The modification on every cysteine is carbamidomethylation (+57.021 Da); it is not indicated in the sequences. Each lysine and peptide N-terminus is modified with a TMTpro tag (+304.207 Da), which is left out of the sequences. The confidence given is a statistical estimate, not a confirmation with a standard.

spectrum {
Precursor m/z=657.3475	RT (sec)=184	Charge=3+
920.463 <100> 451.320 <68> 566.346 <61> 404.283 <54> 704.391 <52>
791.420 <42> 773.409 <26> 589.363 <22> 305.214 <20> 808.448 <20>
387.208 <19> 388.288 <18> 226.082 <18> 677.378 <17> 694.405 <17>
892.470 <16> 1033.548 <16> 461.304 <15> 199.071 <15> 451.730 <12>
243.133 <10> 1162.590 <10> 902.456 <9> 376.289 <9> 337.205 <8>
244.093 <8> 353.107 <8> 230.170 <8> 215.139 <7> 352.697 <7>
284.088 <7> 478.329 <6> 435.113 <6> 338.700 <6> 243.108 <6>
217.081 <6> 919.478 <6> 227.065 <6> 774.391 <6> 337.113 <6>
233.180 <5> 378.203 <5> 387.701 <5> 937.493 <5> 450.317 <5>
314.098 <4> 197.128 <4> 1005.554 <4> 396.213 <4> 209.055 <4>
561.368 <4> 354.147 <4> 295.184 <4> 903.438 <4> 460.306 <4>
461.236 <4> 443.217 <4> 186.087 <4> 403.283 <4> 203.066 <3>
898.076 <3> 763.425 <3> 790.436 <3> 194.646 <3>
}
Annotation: y1 +K at 451.320, y2 +D at 566.346, y3 +Q at 694.405, y4 +N at 808.448, y5 +E at 937.493, b1 +V at 404.283, b2 +G at 461.304, b3 +Q at 589.363, b4 +D at 704.391, b5 +S at 791.420, b6 +E at 920.463, b7 +L at 1033.548, b8 +E at 1162.590, y3-17 at 677.378, y3-18^2 at 338.700, y4-18 at 790.436, y4-17^2 at 396.213, y5-18 at 919.478, b5-18 at 773.409, b5-17 at 774.391, b6-18 at 902.456, b6-17 at 903.438, a1 at 376.289, a3 at 561.368, a5 at 763.425, a6 at 892.470, a7 at 1005.554, internal-GQ at 186.087, internal-SE-18 at 199.071, internal-DS at 203.066, internal-EL-28 at 215.139, internal-SE at 217.081, internal-NQ at 243.108, internal-EL at 243.133, internal-QD at 244.093, whole tag at 305.214
Putative peptide: VGQDSELENQDK (99%)
Mods: only the fixed ones; Chemical formula: C70[13C]14H138N18[15N]4O31; Cleavages seen: 11 of 11; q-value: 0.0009; Protein match: Cytoplasmic dynein 1 intermediate chain 1 (DYNC1I1, O14576); Location: 193-204; Protein's organism: Homo sapiens

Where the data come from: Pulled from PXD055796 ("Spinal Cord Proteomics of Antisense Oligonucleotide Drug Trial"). Sample organism: Homo sapiens. Experimental condition: run type: fraction series; material: spinal cord tissue; extract: high-pH reversed-phase peptide fraction; fraction: 43. Protein cleavage by trypsin. The measurements used Orbitrap Astral as the mass spectrometer and HCD for fragmentation.